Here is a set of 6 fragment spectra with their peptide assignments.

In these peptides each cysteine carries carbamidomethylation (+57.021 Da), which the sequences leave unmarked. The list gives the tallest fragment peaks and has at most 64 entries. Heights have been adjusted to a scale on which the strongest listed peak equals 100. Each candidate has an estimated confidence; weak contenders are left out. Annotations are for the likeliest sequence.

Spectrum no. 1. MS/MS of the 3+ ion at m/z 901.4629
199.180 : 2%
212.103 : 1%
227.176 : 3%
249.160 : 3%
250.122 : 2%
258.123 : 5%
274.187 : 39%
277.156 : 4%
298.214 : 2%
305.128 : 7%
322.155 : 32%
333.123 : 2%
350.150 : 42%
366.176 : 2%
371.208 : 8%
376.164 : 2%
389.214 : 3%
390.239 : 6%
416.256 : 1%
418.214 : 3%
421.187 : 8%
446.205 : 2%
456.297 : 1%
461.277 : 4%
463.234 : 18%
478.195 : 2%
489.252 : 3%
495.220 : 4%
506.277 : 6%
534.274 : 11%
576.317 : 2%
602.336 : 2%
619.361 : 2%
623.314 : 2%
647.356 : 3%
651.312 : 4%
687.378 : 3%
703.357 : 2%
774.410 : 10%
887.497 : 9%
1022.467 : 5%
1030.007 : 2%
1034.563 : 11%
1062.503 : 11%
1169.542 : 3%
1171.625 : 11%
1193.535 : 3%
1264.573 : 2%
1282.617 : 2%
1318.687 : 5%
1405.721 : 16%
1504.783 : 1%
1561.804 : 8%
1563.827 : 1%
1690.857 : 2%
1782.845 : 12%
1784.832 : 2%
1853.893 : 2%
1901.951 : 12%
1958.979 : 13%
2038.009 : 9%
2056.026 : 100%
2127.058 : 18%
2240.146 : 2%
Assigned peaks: y2 at 274.187, y3 at 389.214, y6 at 687.378, y7 at 774.410, y8 at 887.497, y9 at 1034.563, y10 at 1171.625, y11 at 1318.687, y12 at 1405.721, y13 at 1504.783, y14 at 1561.804, y15 at 1690.857, y17 at 1901.951, y18 at 1958.979, y19 at 2056.026, y20 at 2127.058, y21 at 2240.146, b2 at 350.150, b3 at 463.234, b4 at 576.317, b5 at 647.356, y3-H2O at 371.208, y19-H2O at 2038.009, a2 at 322.155, a5 at 619.361, int(IL-CO) at 199.180, int(PN) at 212.103, int(IL) at 227.176, int(YI-CO) at 249.160, int(YI) at 277.156, int(ILA) at 298.214, int(PGPN) at 366.176, int(YIL) at 390.239, int(YILA) at 461.277, int(PGPNE) at 495.220
Top hit: WYILAPGPNEGVSFHFISGQIDVR (prob. 99%)
Modifications: none
Chemical formula: C127H184N32O34
Calculated monoisotopic mass: 2701.3653 Da
Error: +0.6 ppm
Share of listed intensity explained: 79%
Source protein: Copper-containing nitrite reductase (nirK, A0A060HKX3)

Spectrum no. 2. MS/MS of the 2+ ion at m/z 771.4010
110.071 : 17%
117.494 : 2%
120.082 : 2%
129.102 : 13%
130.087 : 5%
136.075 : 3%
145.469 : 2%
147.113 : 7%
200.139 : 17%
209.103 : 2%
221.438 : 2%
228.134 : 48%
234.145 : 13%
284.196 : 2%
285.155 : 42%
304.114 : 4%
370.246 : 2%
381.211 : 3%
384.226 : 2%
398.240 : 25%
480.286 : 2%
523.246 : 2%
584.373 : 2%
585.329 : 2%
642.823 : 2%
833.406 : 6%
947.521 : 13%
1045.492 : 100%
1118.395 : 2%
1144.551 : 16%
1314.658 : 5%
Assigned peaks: y8 at 833.406, y10 at 1045.492, y10²⁺ at 523.246, y11 at 1144.551, y13 at 1314.658, b2 at 228.134, b3 at 285.155, b4 at 398.240, b4-NH3 at 381.211, b5-NH3 at 480.286, a2 at 200.139, a4 at 370.246, int(LGI) at 284.196
Top hit: NLGIVPDASAVENSR (prob. 90%)
Modifications: none
Chemical formula: C64H108N20O24
Calculated monoisotopic mass: 1540.7845 Da
Error: +1.9 ppm
Share of listed intensity explained: 74%
Source protein: Geranylgeranyl reductase family protein (NVIE_003360, A0A060HMV2)

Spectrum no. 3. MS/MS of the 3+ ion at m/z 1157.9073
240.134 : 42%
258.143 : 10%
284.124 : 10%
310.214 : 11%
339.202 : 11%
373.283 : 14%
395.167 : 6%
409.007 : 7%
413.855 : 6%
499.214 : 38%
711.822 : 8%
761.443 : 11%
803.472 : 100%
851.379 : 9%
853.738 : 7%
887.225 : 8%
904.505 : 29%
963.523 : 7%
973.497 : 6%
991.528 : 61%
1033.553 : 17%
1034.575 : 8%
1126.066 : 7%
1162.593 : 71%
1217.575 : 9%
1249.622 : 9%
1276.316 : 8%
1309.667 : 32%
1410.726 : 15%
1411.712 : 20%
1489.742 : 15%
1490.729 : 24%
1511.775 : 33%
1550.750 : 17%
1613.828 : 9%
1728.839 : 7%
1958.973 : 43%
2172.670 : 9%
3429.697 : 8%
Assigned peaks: y3 at 373.283, y7 at 803.472, y8 at 904.505, y9 at 1033.553, y10 at 1162.593, y11 at 1309.667, y12 at 1410.726, y13 at 1511.775, b7 at 761.443, b9 at 991.528, b15 at 1489.742, b18 at 1728.839, int(PAA) at 240.134, int(DPA) at 284.124, int(PAAGSD) at 499.214
Top hit: KVMAFALTEPAAGSDPAAMTTTFEETPEGFLLK (prob. 90%)
Modifications: none
Chemical formula: C156H243N35O50S2
Calculated monoisotopic mass: 3470.6989 Da
Error: +0.3 ppm
Share of listed intensity explained: 65%
Source protein: Putative acyl-CoA dehydrogenase (NVIE_002060, A0A060HCA3)

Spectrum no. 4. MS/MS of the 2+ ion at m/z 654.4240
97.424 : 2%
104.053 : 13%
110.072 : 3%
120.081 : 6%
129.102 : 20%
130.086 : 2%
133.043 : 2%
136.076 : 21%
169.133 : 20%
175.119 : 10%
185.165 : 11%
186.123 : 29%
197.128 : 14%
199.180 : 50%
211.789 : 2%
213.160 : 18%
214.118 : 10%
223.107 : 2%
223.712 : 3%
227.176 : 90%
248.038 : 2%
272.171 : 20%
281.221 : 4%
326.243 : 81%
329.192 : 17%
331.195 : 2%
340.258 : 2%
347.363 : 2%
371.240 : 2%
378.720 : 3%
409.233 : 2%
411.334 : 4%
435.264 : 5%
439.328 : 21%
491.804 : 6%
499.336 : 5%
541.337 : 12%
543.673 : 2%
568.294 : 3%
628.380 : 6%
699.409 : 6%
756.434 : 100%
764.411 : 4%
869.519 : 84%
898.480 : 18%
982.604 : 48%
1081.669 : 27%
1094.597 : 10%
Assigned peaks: y1 at 175.119, y2 at 272.171, y3 at 371.240, y4 at 499.336, y5 at 628.380, y6 at 699.409, y7 at 756.434, y7²⁺ at 378.720, y8 at 869.519, y8²⁺ at 435.264, y9 at 982.604, y9²⁺ at 491.804, y10 at 1081.669, y10²⁺ at 541.337, b2 at 227.176, b3 at 326.243, b4 at 439.328, a2 at 199.180, a4 at 411.334, int(VP-CO) at 169.133, int(LV-CO) at 185.165, int(VP) at 197.128, int(LV) at 213.160
Top hit: LLVIIGAEKVPR (prob. 99%)
Modifications: none
Chemical formula: C61H110N16O15
Calculated monoisotopic mass: 1306.8337 Da
Error: -0.2 ppm
Share of listed intensity explained: 78%
Source protein: tRNA (cytidine(56)-2'-O)-methyltransferase (NVIE_018330, A0A060HKS8)

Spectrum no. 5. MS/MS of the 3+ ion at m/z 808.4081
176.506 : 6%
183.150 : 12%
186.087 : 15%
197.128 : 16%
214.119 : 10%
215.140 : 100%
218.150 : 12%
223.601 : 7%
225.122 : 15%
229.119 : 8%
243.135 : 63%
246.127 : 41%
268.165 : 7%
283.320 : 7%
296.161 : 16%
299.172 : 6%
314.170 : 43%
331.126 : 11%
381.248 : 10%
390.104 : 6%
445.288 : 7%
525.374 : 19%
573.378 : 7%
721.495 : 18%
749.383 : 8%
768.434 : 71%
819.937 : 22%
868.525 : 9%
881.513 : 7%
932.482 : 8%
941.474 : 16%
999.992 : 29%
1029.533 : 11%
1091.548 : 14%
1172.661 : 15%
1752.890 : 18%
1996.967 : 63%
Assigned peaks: y4 at 445.288, y5 at 573.378, y10 at 1172.661, y14²⁺ at 819.937, y15 at 1752.890, y16²⁺ at 941.474, y17 at 1996.967, b2 at 243.135, b3 at 314.170, y16-H2O²⁺ at 932.482, b2-H2O at 225.122, b3-H2O at 296.161, a2 at 215.140, int(ID) at 229.119
Top hit: ELAIDENGFFDLDELEKAARK (prob. 90%)
Modifications: none
Chemical formula: C107H167N27O37
Calculated monoisotopic mass: 2422.2016 Da
Error: +0.4 ppm
Share of listed intensity explained: 53%
Source protein: Putative cysteine desulfurase (csd, A0A060HNY5)

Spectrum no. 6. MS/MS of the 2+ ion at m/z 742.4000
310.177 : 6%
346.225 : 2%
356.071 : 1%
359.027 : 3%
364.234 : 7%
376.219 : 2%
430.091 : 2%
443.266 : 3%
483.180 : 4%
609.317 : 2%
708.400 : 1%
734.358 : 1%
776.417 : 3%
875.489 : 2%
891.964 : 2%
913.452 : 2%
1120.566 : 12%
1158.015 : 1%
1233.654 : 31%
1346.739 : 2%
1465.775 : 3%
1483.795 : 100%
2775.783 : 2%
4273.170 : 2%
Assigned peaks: y4 at 376.219, y8 at 776.417, y9 at 875.489, y11 at 1120.566, y12 at 1233.654, y13 at 1346.739, b3 at 364.234, b5 at 609.317, b6 at 708.400, b3-H2O at 346.225, precursor at 1483.795
Top hit: HIINMVAESIASAK (prob. 90%)
Modifications: none
Chemical formula: C64H110N18O20S
Calculated monoisotopic mass: 1482.7864 Da
Error: -0.7 ppm
Share of listed intensity explained: 84%
Source protein: Uncharacterized protein (NVIE_005330, A0A060HDC1)

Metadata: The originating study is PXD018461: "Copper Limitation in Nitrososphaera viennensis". Sample origin: Nitrososphaera viennensis EN76. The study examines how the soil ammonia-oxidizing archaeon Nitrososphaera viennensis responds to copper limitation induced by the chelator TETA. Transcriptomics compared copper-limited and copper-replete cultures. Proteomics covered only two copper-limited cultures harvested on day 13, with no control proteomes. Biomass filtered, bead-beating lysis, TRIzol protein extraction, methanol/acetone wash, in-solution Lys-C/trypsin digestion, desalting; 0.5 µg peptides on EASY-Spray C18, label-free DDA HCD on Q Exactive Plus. enzyme=trypsin. Analysis was carried out on Q Exactive Plus. The peak lists were processed by MaxQuant, which moves fragments of known charge to their 1+ m/z.